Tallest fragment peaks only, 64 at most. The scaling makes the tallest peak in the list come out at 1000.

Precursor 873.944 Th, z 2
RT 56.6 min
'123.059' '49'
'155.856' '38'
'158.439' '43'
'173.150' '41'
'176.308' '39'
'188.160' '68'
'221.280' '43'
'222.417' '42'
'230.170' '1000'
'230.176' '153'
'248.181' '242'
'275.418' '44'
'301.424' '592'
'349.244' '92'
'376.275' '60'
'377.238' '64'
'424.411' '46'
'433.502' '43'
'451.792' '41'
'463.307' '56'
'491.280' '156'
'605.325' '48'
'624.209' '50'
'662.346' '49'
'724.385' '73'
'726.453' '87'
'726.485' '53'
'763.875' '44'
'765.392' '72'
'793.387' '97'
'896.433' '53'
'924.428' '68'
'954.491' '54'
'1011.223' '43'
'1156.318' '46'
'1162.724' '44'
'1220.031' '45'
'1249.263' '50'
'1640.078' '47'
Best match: (tmt)-FNNGMMVTC(cam)SK(tmt) (99%)
Modifications: a TMT 6/10/11-plex tag on the N-terminus, carbamidomethylation on C9 and a TMT 6/10/11-plex tag on K11 | Formula: C68[13C]8H125N17[15N]2O21S3 | Bond coverage: 9 of 10 | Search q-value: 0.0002 | Source protein: F-box/WD repeat-containing protein 1A (Btrc, Q3ULA2) | Protein positions: 391-401 | Order not fixed by the main ion series: T8-C9
Annotated peaks: 230.170 -> cleaved tag; 349.244 -> a(1); 376.275 -> y(1); 377.238 -> b(1); 463.307 -> y(2); 491.280 -> b(2); 605.325 -> b(3); 662.346 -> b(4); 724.385 -> y(4); 765.392 -> a(5); 793.387 -> b(5); 896.433 -> a(6); 924.428 -> b(6); 954.491 -> y(6)

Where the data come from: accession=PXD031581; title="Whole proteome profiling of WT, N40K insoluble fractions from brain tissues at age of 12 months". Species sampled: Mus musculus. Hippocampus extracted with RIPA; insoluble pellet in 8 M urea/2% SDS, in-gel digestion, TMT labeling, basic pH RP-HPLC into 80 fractions, 2.5 h C18 nanoLC gradient, Q Exactive HF data-dependent MS/MS. Sample conditions: run type: fraction series; material: hippocampus; time: 12 months of age; extract: RIPA-insoluble fraction (8 M urea, 2% SDS); tmt mix: wild type and N40K transgenic; fraction: 25. The proteins had been digested by trypsin. These are HCD spectra acquired on Q Exactive HF.